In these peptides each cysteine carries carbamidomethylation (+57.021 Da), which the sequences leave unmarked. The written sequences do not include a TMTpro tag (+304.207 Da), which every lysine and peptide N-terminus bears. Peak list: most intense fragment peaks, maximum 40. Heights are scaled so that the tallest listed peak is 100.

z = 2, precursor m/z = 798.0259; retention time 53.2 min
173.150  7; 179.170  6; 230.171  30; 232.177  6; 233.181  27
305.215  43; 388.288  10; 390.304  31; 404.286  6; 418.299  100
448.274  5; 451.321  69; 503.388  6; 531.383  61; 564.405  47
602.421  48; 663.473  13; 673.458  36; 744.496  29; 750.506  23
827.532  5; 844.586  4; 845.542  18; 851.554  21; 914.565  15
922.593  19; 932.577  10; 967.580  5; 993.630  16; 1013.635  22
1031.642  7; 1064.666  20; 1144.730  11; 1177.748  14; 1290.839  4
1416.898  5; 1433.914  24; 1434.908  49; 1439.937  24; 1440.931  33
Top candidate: LIAAATSVLK (99%)
Modified residues: only the fixed ones
Chemical formula: C61[13C]14H133N13[15N]4O19
Calculated mass: 1594.0315 Da
Error: +3.6 ppm
Intensity explained: 74%
Backbone bonds with an ion: 9 of 9
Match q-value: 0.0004
Neutral mass: 1594.037 Da
Order not shown by the fragments: none
Fragment annotation: intact tag (305.215); a1 (390.304); b1 (418.299); y1 (451.321); a2 (503.388); b2 (531.383); y2 (564.405); b3 (602.421); y3 (663.473); b4 (673.458); b5 (744.496); y4 (750.506); b6-H2O (827.532); b6 (845.542); y5 (851.554); b7-H2O (914.565); y6 (922.593); b7 (932.577); y7 (993.630); b8-H2O (1013.635); b8 (1031.642); y8 (1064.666); b9 (1144.730); y9 (1177.748)

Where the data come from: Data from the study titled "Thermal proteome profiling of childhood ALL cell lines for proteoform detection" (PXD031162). Organism(s): Homo sapiens. The sample: material: cells; health: childhood B cell precursor acute lymphoblastic leukemia; extract: soluble protein after heat treatment; fraction: 56. The proteins had been digested by trypsin. Fragmentation by HCD; spectra measured on Q Exactive HF.